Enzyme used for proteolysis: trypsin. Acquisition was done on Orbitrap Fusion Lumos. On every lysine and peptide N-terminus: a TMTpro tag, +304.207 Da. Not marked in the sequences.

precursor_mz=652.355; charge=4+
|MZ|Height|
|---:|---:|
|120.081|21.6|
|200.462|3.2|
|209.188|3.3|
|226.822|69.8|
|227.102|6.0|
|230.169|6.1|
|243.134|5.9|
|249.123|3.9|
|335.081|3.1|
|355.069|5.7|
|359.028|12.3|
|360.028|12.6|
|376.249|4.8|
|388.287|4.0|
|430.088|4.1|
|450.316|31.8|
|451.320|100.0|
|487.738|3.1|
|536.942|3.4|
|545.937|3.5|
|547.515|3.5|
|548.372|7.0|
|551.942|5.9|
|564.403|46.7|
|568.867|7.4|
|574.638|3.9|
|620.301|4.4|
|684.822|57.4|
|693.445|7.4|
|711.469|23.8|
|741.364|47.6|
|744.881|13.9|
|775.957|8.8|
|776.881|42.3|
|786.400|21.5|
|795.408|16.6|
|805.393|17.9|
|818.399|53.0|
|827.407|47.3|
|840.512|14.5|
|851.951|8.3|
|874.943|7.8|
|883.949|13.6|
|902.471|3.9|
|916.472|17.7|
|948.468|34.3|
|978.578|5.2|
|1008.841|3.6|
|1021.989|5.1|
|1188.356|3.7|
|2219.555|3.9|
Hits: {"ASTM(ox)GDREAELATLEFLK": 0.99}
Chemical formula: C101[13C]14H190N24[15N]4O37S | Calculated monoisotopic mass: 2605.3918 Da | Neutral mass: 2605.391 Da
Ion assignments: {"y(1)": 451.320, "y(2)": 564.403, "y(3)": 711.469, "y(4)": 840.512, "b(1)": 376.249, "b(9)++": 620.301, "b(10)++": 684.822, "b(11)++": 741.364, "b(12)++": 776.881, "b(13)++": 827.407, "b(14)++": 883.949, "b(15)++": 948.468, "b(13)-H2O++": 818.399, "b(14)-H2O++": 874.943, "internal EL": 243.134, "imm(F)": 120.081}